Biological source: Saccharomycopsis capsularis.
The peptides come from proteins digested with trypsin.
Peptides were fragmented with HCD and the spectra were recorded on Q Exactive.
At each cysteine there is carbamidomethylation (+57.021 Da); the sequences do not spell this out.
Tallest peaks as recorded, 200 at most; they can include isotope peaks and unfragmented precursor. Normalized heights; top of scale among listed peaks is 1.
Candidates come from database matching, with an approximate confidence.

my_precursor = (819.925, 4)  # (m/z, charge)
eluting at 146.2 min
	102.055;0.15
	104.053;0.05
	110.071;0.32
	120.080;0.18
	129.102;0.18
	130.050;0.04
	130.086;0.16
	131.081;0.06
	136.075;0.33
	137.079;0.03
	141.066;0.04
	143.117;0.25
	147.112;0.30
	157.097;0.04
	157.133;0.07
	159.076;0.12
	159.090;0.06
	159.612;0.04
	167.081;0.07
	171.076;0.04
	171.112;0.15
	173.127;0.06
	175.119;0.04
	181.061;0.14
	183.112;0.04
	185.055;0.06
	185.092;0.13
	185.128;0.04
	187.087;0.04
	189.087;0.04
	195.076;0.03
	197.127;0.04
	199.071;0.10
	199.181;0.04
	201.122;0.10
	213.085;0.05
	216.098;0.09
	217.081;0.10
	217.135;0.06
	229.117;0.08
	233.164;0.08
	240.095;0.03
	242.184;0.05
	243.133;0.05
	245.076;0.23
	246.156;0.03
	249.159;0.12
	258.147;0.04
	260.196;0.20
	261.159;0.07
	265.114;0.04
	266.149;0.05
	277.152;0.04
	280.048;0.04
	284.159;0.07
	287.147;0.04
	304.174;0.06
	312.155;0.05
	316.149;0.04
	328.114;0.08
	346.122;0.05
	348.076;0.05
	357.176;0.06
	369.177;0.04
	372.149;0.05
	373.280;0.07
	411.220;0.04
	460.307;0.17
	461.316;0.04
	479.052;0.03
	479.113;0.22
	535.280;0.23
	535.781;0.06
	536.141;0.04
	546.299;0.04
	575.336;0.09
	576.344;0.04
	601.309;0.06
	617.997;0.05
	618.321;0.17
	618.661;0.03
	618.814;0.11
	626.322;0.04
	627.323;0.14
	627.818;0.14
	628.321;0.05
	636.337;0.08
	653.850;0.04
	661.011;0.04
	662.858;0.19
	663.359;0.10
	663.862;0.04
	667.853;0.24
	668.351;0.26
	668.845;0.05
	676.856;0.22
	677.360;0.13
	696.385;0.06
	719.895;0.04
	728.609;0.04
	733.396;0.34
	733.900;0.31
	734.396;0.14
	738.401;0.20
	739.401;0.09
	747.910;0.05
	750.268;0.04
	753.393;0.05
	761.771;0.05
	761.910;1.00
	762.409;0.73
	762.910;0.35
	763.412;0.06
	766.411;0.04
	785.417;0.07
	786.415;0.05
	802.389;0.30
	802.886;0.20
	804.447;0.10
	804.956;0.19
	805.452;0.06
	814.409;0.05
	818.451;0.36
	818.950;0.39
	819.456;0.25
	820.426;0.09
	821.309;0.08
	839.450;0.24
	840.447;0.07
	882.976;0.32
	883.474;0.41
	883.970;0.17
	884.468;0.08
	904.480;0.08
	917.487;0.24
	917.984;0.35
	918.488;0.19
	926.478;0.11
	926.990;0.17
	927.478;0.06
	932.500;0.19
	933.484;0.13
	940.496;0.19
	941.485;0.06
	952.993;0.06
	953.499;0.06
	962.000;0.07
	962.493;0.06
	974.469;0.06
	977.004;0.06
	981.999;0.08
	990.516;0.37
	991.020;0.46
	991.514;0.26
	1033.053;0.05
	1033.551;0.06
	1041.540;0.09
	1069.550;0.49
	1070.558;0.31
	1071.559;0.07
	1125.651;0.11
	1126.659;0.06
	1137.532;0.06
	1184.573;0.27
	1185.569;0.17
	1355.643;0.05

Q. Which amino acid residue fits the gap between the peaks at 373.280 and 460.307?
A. Difference 87.027, in line with serine (S) (residue mass 87.032).

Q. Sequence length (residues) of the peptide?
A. 30 residues.

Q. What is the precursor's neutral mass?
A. Multiplying (m/z − 1.00728) by 4 gives a neutral mass of 3275.671 Da.

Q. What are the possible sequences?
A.
- FRAPEALFHPSVLGLESAGIDETTYN[Deamidated]SILK: very likely

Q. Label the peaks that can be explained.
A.
ion	m/z
imm. E	102.055
imm. H	110.071
imm. F	120.080
y1-H2O	129.102
y1-NH3	130.086
internal SA-CO	131.081
imm. Y	136.075
imm. Y M+1	137.079
internal SA-H2O	141.066
internal LG-CO	143.117
y1	147.112
internal PS-CO	157.097
internal AL-CO	157.133
internal SA	159.076
internal PS-H2O	167.081
internal LG	171.112
internal SI-CO	173.127
internal SI-H2O	183.112
internal PS	185.092
internal AL	185.128
internal ES-CO	189.087
internal ES-H2O	199.071
internal SI	201.122
internal SAG	216.098
internal ES	217.081
internal ID	229.117
internal LF-CO	233.164
y2-H2O	242.184
internal LE	243.133
internal DE	245.076
y2	260.196
internal LF	261.159
internal PSV-H2O	266.149
internal PSV	284.159
b2-NH3	287.147
b2	304.174
internal N[Deamidated]SI	316.149
internal DET-H2O	328.114
internal DET	346.122
internal AGID	357.176
internal APEA	369.177
y3	373.280
y7-H2O^2	411.220
y4	460.307
b9^2	535.280
b9^2 M+1	535.781
y5	575.336
y5 M+1	576.344
b5	601.309
b17^3	617.997
b11-H2O^2	618.321
b11-NH3^2	618.814
b11^2	627.323
b12-H2O^2	667.853
b12-NH3^2	668.351
y12-H2O^2	668.845
b12^2	676.856
b12^2 M+1	677.360
b13^2	733.396
b13^2 M+1	733.900
b13^2 M+2	734.396
y6	738.401
y6 M+1	739.401
b14-NH3^2	753.393
b14^2	761.910
b14^2 M+1	762.409
b14^2 M+2	762.910
b14^2 M+3	763.412
b7	785.417
b7 M+1	786.415
y7	839.450
y7 M+1	840.447
b16^2	882.976
b16^2 M+1	883.474
b16^2 M+2	883.970
b16^2 M+3	884.468
b17-H2O^2	917.487
b17-NH3^2	917.984
b17-NH3^2 M+1	918.488
b17^2	926.478
b8	932.500
y8	940.496
b18-H2O^2	952.993
b18-H2O^2 M+1	953.499
b18^2	962.000
b19-NH3^2	981.999
b19^2	990.516
b19^2 M+1	991.020
b19^2 M+2	991.514
b9	1069.550
b9 M+1	1070.558
b9 M+2	1071.559
y10	1184.573
y10 M+1	1185.569